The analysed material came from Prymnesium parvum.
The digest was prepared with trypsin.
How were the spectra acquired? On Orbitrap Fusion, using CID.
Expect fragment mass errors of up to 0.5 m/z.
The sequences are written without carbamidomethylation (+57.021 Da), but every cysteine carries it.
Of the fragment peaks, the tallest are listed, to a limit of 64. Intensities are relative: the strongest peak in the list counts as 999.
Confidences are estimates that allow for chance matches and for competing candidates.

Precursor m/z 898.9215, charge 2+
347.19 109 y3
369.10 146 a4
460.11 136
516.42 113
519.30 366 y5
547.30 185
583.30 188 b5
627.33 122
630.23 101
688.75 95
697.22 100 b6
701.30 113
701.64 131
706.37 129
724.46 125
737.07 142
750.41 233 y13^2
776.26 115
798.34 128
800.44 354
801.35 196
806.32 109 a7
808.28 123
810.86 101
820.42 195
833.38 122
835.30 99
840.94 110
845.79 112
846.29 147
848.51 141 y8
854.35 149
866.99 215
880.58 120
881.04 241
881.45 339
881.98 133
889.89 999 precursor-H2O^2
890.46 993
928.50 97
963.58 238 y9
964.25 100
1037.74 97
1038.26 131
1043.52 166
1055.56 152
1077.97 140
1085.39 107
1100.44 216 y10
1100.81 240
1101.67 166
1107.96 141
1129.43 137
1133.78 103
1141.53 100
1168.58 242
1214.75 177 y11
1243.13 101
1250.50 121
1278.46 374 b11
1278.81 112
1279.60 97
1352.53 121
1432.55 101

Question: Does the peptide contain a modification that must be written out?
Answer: Yes. Modification list: cyclisation to pyroglutamate on the N-terminus.

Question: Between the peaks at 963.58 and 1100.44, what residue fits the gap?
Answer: The gap is 136.86, which matches histidine (H), residue mass 137.06.

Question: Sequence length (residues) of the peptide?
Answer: Length: 16 residues.

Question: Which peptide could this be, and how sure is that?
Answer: [-17.0265]-QADVWNHDTIDTASLK
ID confidence: almost certain, 99%

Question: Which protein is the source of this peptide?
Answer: Myosin motor domain-containing protein (AB1Y20_003988, A0AB34J8H1), residues 2343 to 2358.

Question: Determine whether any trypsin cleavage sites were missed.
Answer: None.

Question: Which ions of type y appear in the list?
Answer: y3, y5, y8, y9, y10, y11 and y13.